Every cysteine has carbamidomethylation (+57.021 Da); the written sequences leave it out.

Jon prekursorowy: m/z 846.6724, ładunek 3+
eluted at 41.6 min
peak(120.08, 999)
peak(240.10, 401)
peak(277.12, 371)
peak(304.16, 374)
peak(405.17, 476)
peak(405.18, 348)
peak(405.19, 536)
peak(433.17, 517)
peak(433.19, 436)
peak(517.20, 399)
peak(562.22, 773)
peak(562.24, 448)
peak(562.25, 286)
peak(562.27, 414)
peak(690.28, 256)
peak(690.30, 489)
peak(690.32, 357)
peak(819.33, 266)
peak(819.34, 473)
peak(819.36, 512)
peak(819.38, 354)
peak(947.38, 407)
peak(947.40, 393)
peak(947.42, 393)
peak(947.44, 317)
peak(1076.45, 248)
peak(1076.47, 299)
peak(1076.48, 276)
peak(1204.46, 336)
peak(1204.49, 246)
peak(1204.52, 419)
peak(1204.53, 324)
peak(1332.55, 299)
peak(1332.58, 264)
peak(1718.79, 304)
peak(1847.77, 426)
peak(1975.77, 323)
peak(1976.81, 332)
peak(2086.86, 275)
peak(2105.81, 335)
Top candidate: (-17.03)-QSSFEEEEEQQQEQEQEEER - 0.99
PTMs: cyclisation to pyroglutamate on the N-terminus | Formula: C101H148N28O49 | Calculated mass: 2536.9950 Da | Matched intensity: 46% | Backbone bonds with an ion: 12 of 19 | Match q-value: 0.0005 | Observed mass: 2536.995 Da
Fragment ions: imm F (120.08), b5+ (562.22), b4+ (433.17), y5+ (690.30), y6+ (819.34), y4+ (562.24), y14+ (1847.77), y9+ (1204.52), y7+ (947.40), y2+ (304.16), int FE (277.12), a4+ (405.18), b17+ (2105.81), y15+ (1976.81), y10+ (1332.58), y8+ (1076.45)

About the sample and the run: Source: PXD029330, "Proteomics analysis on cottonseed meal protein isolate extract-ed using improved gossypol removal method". The biological material was derived from Gossypium hirsutum. Recorded for this sample: material: cottonseed meal protein isolate; treatment: gossypol removal (phosphoric acid in ethanol). Cleavage enzyme: trypsin. Spectra were acquired on TripleTOF 6600.